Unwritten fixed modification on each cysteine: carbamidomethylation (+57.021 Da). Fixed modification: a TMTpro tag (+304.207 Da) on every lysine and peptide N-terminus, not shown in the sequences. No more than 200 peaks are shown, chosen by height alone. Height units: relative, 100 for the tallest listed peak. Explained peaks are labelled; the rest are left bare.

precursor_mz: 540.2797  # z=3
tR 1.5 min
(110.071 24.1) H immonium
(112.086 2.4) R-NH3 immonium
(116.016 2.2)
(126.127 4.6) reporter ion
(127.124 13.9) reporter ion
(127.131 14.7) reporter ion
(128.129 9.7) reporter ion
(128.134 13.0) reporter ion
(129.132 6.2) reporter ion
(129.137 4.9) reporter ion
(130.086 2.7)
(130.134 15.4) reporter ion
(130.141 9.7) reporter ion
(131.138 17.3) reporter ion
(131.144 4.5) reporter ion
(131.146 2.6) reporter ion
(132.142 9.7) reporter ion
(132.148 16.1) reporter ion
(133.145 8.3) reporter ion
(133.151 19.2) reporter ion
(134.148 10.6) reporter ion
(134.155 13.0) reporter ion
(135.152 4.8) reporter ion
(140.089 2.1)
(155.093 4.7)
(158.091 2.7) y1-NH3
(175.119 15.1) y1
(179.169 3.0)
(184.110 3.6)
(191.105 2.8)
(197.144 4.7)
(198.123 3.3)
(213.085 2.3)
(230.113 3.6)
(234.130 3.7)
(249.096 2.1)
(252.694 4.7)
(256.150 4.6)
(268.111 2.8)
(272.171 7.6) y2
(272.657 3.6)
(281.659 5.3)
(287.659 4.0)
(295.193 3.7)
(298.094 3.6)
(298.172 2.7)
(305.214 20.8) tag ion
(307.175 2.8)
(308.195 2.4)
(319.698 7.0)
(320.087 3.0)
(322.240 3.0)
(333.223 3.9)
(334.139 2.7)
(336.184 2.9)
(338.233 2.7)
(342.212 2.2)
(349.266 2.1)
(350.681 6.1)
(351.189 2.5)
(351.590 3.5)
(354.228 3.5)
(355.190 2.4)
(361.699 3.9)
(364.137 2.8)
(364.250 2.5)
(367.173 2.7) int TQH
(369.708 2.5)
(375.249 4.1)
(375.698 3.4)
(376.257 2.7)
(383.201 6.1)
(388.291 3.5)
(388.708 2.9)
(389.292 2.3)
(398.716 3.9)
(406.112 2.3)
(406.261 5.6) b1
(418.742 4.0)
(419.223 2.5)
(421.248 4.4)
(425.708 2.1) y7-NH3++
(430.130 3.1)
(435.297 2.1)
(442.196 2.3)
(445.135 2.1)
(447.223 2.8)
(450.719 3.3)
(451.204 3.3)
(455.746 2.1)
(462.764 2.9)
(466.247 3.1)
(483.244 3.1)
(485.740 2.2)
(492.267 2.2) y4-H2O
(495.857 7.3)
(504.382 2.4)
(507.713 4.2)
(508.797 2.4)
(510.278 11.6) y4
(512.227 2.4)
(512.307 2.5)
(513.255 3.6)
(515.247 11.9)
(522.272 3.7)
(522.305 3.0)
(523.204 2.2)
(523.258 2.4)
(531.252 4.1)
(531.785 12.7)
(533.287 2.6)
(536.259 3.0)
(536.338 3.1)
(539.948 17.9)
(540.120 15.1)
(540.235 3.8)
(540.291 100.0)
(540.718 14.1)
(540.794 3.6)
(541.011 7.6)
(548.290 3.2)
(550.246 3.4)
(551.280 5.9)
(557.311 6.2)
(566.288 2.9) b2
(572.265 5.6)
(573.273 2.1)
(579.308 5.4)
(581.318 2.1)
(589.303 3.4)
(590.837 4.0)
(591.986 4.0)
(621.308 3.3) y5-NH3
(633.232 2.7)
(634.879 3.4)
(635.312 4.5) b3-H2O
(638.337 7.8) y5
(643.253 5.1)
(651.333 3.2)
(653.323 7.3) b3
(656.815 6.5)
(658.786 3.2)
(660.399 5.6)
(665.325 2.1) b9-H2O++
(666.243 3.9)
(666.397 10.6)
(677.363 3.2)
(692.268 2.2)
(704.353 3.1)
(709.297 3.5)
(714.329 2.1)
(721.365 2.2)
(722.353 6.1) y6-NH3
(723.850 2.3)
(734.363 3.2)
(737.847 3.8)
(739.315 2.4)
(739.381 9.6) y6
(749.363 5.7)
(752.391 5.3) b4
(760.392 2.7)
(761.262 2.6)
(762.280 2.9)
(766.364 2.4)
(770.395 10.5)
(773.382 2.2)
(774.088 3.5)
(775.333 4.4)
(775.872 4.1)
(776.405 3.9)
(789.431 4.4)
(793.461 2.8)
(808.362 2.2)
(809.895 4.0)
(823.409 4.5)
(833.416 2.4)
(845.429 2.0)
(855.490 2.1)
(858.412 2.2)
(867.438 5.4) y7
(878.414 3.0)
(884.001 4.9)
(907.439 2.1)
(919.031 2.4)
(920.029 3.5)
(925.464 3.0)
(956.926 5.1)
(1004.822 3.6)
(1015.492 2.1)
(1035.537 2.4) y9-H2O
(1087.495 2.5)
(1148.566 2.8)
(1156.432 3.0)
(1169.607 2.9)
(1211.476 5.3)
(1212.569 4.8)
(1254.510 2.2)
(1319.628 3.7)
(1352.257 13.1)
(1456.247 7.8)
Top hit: TCSVQTQHTPR
How sure: secure
Alternative assignments: n/a
Molecular formula: C60[13C]7H112N20[15N]2O22S
Mass error: -2.8 ppm
Backbone bonds with an ion: 9 of 10
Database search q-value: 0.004
Organism: Homo sapiens
Peptide ends: one end was not made by the enzyme

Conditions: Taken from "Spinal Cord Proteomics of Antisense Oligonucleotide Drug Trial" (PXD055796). The sample was obtained from Homo sapiens. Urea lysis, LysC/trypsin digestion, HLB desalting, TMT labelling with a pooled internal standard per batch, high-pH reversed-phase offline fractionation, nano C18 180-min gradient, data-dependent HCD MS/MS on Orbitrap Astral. Experimental condition: run type: fraction series; material: spinal cord tissue; extract: high-pH reversed-phase peptide fraction; fraction: 60. Protease for the digest: trypsin. The peptide ions were fragmented by HCD; the mass spectrometer was Orbitrap Astral.